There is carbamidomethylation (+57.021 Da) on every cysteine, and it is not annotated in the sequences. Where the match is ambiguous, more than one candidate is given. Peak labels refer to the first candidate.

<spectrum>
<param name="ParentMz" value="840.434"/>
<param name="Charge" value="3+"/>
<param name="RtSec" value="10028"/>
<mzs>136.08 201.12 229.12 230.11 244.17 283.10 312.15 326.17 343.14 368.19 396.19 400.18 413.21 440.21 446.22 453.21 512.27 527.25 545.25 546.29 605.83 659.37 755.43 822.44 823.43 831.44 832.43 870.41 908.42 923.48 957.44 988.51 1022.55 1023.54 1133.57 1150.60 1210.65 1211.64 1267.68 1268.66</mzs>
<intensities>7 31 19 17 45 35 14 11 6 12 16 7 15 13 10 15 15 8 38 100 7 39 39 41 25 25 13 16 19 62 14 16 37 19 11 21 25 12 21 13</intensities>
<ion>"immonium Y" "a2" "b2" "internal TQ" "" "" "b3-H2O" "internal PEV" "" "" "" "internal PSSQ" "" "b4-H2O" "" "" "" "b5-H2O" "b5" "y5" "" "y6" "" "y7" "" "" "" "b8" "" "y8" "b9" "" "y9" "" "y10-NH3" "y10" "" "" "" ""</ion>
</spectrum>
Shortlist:
#1 DLTQSPEVSPTTIQVTYLPSSQK 0.90
Molecular formula: C110H179N27O40
Calculated mass: 2518.2803 Da
Share of listed intensity explained: 56%
Source protein: Protein C1orf43 (C1orf43, Q9BWL3)
Protein's organism: Homo sapiens
Observed mass: 2518.280 Da
Order not fixed by the main ion series: D1-L2, T3-S5, P6-V8, P10-I13, P19-K23

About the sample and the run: Taxon: Homo sapiens. Sample conditions: material: colorectal tissue, microdissected cells (FFPE); clinical group: adenoma. Proteolysis was carried out with trypsin. Fragmentation technique: HCD.